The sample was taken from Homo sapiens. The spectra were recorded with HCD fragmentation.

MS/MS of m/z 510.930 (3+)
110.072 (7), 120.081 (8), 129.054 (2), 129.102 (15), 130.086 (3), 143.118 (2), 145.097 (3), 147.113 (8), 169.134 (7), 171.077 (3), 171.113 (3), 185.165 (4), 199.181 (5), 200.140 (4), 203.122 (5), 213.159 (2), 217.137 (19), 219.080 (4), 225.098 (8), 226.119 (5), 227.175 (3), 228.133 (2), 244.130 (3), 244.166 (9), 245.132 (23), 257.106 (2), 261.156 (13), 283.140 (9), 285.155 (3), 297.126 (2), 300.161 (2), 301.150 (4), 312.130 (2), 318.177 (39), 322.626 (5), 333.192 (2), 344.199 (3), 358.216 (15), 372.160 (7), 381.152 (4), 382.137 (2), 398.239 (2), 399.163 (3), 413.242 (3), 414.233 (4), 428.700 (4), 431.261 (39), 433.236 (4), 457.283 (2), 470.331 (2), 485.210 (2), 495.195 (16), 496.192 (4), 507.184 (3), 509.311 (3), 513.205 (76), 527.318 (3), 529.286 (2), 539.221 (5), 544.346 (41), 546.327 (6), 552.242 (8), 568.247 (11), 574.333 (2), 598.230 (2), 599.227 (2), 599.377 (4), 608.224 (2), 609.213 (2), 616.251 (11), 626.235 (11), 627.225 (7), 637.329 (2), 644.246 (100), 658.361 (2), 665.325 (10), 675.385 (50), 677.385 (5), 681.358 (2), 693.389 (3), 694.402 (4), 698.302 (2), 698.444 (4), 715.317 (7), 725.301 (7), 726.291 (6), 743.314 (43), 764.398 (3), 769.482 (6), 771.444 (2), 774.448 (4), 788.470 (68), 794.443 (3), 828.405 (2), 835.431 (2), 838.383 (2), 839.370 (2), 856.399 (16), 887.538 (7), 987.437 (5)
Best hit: HSSSNMVIMLIGNK - firm, 99%
Formula: C64H111N19O20S2
Intensity explained: 80%
From protein: Ras-related protein Rab-2B (RAB2B, Q8WUD1)
Protein positions: 107-120
Species: Homo sapiens
Order not shown by the fragments: H1-S2
Labelled peaks: 110.072 immonium H | 129.102 y1-18 | 130.086 y1-17 | 143.118 internal IG-28 | 147.113 y1 | 171.113 internal IG | 185.165 internal VI-28 | 199.181 internal LI-28 | 213.159 internal VI | 217.137 internal IM-28 | 225.098 b2 | 227.175 internal LI | 244.130 y2-17 | 245.132 internal IM | 257.106 b5^2 | 261.156 y2 | 285.155 internal IGN | 301.150 y3-17 | 312.130 b3 | 318.177 y3 | 322.626 b6^2 | 344.199 internal MVI | 358.216 internal IML | 372.160 b7^2 | 381.152 b4-18 | 398.239 internal LIGN | 399.163 b4 | 414.233 y4-17 | 428.700 b8^2 | 431.261 y4 | 457.283 internal VIML | 485.210 a5 | 495.195 b5-18 | 513.205 b5 | 527.318 y5-17 | 544.346 y5 | 616.251 a6 | 626.235 b6-18 | 627.225 b6-17 | 644.246 b6 | 658.361 y6-17 | 675.385 y6 | 715.317 a7 | 725.301 b7-18 | 726.291 b7-17 | 743.314 b7 | 771.444 y7-17 | 788.470 y7 | 828.405 a8 | 838.383 b8-18 | 839.370 b8-17 | 856.399 b8 | 887.538 y8 | 987.437 b9